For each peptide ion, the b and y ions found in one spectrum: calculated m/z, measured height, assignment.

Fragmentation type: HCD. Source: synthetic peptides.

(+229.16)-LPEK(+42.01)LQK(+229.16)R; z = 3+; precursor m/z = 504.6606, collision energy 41
175.12 | 27 y1
266.69 | 2 y2²⁺
330.72 | 2 y3²⁺
343.25 | 63 b1
370.23 | 4 b4²⁺
387.26 | 2 y4²⁺
440.31 | 2 b2
472.32 | 25 y5²⁺
532.38 | 2 y2
536.84 | 4 y6²⁺
569.35 | 18 b3
585.36 | 100 y7²⁺
660.44 | 2 y3
739.46 | 13 b4
773.52 | 2 y4
852.54 | 3 b5
943.62 | 2 y5
980.60 | 2 b6
1072.67 | 2 y6
1169.72 | 5 y7

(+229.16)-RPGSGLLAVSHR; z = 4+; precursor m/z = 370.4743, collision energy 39
156.59 | 9 y2²⁺
175.12 | 75 y1
200.11 | 8 y3²⁺
249.64 | 4 y4²⁺
312.18 | 18 y2
314.19 | 4 b4²⁺
342.70 | 100 b5²⁺
398.25 | 1 y7²⁺
399.21 | 76 y3
399.25 | 78 b6²⁺
455.79 | 88 b7²⁺
491.31 | 24 b8²⁺
498.28 | 35 y4
569.32 | 22 y5
682.40 | 1 y6
684.40 | 16 b5
797.48 | 29 b6
910.57 | 5 b7

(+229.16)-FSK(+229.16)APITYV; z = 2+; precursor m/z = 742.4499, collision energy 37
281.15 | 11 y2
377.24 | 15 b1
382.20 | 3 y3
446.79 | 75 b4²⁺
464.27 | 6 b2
495.31 | 28 b5²⁺
551.85 | 100 b6²⁺
592.33 | 7 y5
602.38 | 92 b7²⁺
683.91 | 22 b8²⁺
821.53 | 13 b3
892.57 | 15 b4
1020.63 | 3 y7
1102.70 | 5 b6
1107.66 | 7 y8
1203.75 | 2 b7

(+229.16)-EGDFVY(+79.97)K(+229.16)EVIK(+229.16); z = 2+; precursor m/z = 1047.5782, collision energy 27
359.21 | 20 b1
376.28 | 85 y1
416.23 | 9 b2
489.36 | 33 y2
531.26 | 100 b3
588.43 | 22 y3
678.33 | 10 b4
717.47 | 8 y4
753.87 | 9 b8²⁺
782.45 | 51 y8²⁺
803.40 | 11 b9²⁺
859.94 | 33 b10²⁺
868.48 | 47 y10²⁺
1317.76 | 7 y6
1506.73 | 8 b8
1563.90 | 48 y8
1605.80 | 14 b9
1718.88 | 27 b10
1735.94 | 8 y10

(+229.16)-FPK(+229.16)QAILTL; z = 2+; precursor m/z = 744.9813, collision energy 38
132.10 | 1 y1
233.15 | 9 y2
377.24 | 38 b1
474.29 | 1 b2
480.31 | 24 b4²⁺
515.83 | 100 b5²⁺
572.37 | 95 b6²⁺
628.91 | 56 b7²⁺
679.43 | 19 b8²⁺
831.55 | 1 b3
959.61 | 3 b4
1030.65 | 4 b5
1112.72 | 13 y8
1143.73 | 3 b6

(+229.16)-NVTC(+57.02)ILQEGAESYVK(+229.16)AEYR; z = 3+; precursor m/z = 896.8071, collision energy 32
338.18 | 100 y2
344.21 | 25 b1
443.28 | 25 b2
622.85 | 50 y8²⁺
704.36 | 25 b4
751.40 | 50 y11²⁺
817.44 | 75 b5
930.53 | 25 b6
1176.12 | 50 b17²⁺

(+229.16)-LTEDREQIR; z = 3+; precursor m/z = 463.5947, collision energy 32
175.12 | 33 y1
288.20 | 6 y2
343.25 | 12 b1
351.21 | 59 y5²⁺
408.72 | 100 y6²⁺
416.26 | 12 y3
422.74 | 10 b5²⁺
444.30 | 16 b2
487.26 | 9 b6²⁺
523.76 | 8 y8²⁺
545.30 | 15 y4
551.29 | 37 b7²⁺
573.34 | 44 b3
607.83 | 18 b8²⁺
688.37 | 22 b4

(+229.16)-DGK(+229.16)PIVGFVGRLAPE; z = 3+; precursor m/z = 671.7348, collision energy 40
148.06 | 3 y1
245.11 | 42 y2
316.15 | 3 y3
345.20 | 100 b1
380.24 | 14 b3²⁺
402.22 | 3 b2
428.77 | 3 b4²⁺
485.31 | 23 b5²⁺
534.84 | 12 b6²⁺
563.36 | 18 b7²⁺
585.34 | 3 y5
636.89 | 19 b8²⁺
642.36 | 6 y6
686.42 | 9 b9²⁺
714.93 | 5 b10²⁺
741.43 | 4 y7
759.48 | 2 b3
792.98 | 2 b11²⁺
806.49 | 3 y13²⁺
835.00 | 26 y14²⁺
888.49 | 3 y8
945.52 | 16 y9
1044.58 | 10 y10
1157.67 | 2 y11
1254.72 | 16 y12